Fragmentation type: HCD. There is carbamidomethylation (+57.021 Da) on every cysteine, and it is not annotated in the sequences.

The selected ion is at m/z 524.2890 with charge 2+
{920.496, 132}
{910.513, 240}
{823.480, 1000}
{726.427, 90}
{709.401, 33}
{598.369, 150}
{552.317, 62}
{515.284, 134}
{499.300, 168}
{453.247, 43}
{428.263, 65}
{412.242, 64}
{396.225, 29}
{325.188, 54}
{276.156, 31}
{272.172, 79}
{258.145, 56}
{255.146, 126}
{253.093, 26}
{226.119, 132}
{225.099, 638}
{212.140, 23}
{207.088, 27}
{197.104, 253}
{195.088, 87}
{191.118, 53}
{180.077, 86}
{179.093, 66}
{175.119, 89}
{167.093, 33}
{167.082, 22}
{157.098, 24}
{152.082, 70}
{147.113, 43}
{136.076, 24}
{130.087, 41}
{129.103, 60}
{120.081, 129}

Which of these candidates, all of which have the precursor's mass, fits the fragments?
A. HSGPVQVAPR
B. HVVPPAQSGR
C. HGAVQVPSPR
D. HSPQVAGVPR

Answer: D
b and y ions matched to peaks: 6 for A, 2 for B, 4 for C and 10 for D.

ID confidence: high, 99%
Marked peaks: GV-CO internal (129.103); GV internal (157.098); y1 (175.119); a2 (197.104); b2-H2O (207.088); b2 (225.099); PQ internal (226.119); y2-NH3 (255.146); y2 (272.172); PQV internal (325.188); PQVA internal (396.225); y8(2+) (412.242); y4 (428.263); PQVAG internal (453.247); y5 (499.300); parent-H2O(2+) (515.284); PQVAGV internal (552.317); y6 (598.369); y7-NH3 (709.401); y7 (726.427); y8 (823.480); y9 (910.513)